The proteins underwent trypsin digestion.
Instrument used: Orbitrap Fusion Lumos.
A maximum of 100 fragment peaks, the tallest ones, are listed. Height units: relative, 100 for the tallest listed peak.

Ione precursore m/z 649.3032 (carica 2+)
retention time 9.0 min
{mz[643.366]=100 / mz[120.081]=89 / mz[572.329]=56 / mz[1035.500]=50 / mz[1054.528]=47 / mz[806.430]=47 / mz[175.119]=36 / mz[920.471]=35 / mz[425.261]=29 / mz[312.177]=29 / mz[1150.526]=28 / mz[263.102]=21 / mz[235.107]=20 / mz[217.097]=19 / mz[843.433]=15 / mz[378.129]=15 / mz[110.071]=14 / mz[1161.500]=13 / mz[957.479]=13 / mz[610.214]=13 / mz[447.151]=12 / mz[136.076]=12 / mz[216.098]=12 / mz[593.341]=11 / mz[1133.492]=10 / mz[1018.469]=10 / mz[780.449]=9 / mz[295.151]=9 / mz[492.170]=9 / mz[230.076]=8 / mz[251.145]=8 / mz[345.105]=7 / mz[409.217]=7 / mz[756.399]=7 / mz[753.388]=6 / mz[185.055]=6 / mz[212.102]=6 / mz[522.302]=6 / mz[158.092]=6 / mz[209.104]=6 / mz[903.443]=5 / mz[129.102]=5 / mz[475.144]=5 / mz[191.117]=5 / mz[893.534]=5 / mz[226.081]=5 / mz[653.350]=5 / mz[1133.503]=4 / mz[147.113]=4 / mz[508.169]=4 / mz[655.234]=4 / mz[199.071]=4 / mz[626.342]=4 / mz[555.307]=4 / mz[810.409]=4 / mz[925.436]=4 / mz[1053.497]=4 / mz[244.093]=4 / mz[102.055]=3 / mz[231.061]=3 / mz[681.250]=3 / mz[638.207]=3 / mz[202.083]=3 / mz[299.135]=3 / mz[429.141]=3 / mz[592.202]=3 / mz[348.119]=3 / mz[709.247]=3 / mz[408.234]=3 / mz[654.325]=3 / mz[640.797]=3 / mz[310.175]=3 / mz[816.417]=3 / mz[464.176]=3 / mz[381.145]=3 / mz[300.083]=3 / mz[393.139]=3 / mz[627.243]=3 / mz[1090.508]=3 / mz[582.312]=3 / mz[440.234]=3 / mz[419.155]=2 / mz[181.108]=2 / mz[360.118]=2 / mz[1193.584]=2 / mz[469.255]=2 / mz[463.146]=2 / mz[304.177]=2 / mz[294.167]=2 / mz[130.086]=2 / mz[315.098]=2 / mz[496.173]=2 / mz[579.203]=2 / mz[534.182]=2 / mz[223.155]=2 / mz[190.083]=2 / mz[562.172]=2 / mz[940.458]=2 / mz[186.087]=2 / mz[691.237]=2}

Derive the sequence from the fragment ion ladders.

For the precursor at m/z 649.3032 in charge state 2+, the neutral mass is 1296.592 Da.

y ladder, read from the C-terminal end, beginning with water plus a proton (19.018):
y1 175.119: +156.101 = R
y2 312.177: +137.058 = H
y3 425.261: +113.084 = L/I
y4 572.329: +147.068 = F
y5 643.366: +71.037 = A
y6 806.430: +163.064 = Y
y7 920.471: +114.041 = N
y8 1035.500: +115.029 = D
y9 1150.526: +115.026 = D
The last y ion falls 147.07 short of MH+, which corresponds to F

From a start of one proton (1.007), the b ions read from the N-terminal end:
b2 263.102: +262.095 = a gap, perhaps D + F, or M + M
b3 378.129: +115.027 = D
b4 492.170: +114.041 = N
b5 655.234: +163.064 = Y

The match is the peptide FDDNYAFLHR. Its calculated mass is 1296.589 Da. Telling L from I takes more than these masses.

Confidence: almost certain
Fragment annotation: 110.07 = imm(H) | 120.08 = imm(F) | 136.08 = imm(Y) | 158.09 = y1-17 | 175.12 = y1 | 202.08 = DN-28 internal | 230.08 = DN internal | 231.06 = DD internal | 235.11 = a2 | 263.10 = b2 | 294.17 = y2-18 | 295.15 = y2-17 | 312.18 = y2 | 345.11 = DDN internal | 360.12 = b3-18 | 378.13 = b3 | 393.14 = DNY internal | 408.23 = y3-17 | 425.26 = y3 | 464.18 = a4 | 469.26 = AFLH internal | 475.14 = b4-17 | 492.17 = b4 | 508.17 = DDNY internal | 555.31 = y4-17 | 572.33 = y4 | 626.34 = y5-17 | 627.24 = a5 | 638.21 = b5-17 | 643.37 = y5 | 655.23 = b5 | 709.25 = b6-17 | 806.43 = y6 | 903.44 = y7-17 | 920.47 = y7 | 1018.47 = y8-17 | 1035.50 = y8 | 1133.50 = y9-17 | 1150.53 = y9